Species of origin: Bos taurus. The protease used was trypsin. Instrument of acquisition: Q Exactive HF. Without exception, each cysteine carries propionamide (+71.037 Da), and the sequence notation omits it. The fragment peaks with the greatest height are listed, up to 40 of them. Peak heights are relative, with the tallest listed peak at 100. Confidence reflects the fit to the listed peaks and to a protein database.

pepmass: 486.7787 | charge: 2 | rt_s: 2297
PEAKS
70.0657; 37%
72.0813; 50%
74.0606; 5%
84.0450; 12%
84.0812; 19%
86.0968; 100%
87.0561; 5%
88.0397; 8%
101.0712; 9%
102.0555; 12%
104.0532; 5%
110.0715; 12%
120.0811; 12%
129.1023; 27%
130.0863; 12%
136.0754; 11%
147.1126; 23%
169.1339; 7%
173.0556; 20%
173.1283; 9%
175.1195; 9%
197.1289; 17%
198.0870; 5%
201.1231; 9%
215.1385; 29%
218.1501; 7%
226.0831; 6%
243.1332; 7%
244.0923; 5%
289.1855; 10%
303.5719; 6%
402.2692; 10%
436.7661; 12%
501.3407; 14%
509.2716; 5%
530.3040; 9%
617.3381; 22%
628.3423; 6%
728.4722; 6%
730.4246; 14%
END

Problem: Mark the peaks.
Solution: 86.0968 (L/I immonium), 215.1385 (a2), 617.3381 (y6), 730.4246 (y7), 102.0555 (a1), 84.0450 (E-H2O immonium), 530.3040 (y5), 175.1195 (y1), 243.1332 (b2), 628.3423 (b6), 87.0561 (N immonium)

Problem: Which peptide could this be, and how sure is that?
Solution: EILSNAGLR
Certainty: 0.85
Competing matches: nothing close

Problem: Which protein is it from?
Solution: Acetylserotonin O-methyltransferase-like (ASMTL, Q3SZB1), residues 26 to 34; the same sequence is also encoded elsewhere (other genes: 1).

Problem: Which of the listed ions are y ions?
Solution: y1, y5, y6 and y7.